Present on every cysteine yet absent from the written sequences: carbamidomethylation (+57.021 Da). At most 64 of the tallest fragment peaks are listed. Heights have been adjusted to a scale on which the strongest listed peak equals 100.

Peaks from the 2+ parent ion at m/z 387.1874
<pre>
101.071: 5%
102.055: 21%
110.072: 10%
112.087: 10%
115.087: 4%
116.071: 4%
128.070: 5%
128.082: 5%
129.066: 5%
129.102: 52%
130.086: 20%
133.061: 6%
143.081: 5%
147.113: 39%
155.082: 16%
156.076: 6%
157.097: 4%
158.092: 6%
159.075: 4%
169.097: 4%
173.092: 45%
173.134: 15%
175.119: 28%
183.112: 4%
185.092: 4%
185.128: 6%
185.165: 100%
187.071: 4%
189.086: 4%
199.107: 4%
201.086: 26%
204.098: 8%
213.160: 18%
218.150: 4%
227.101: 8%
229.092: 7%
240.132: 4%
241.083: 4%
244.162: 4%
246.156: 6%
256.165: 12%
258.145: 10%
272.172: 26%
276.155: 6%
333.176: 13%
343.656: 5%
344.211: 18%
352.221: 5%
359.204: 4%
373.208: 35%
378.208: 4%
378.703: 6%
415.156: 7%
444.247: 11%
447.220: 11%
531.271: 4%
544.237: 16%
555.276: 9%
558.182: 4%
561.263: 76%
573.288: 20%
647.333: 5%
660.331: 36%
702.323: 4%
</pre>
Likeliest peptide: AEEAPEK
ID confidence: 0.99
Elemental formula: C32H52N8O14
Explained intensity: 33%
Cleavages seen: 5 of 6
Neutral mass: 772.360 Da
Interpreted peaks: [(102.055, "Imm-E"), (129.102, "y1-H2O"), (130.086, "y1-NH3"), (147.113, "y1"), (173.092, "a2"), (201.086, "b2"), (258.145, "y2-H2O"), (276.155, "y2"), (373.208, "y3"), (444.247, "y4"), (555.276, "y5-H2O"), (573.288, "y5")]

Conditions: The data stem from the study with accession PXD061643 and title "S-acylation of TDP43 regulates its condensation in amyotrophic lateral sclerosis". The sample derives from Homo sapiens. Recorded for this sample: strain: SH-SY5Y; material: cells; genotype: TurboID-TDP43 wild type; extract: streptavidin pull-down. Digest: trypsin. Run on Q Exactive, fragmented with HCD.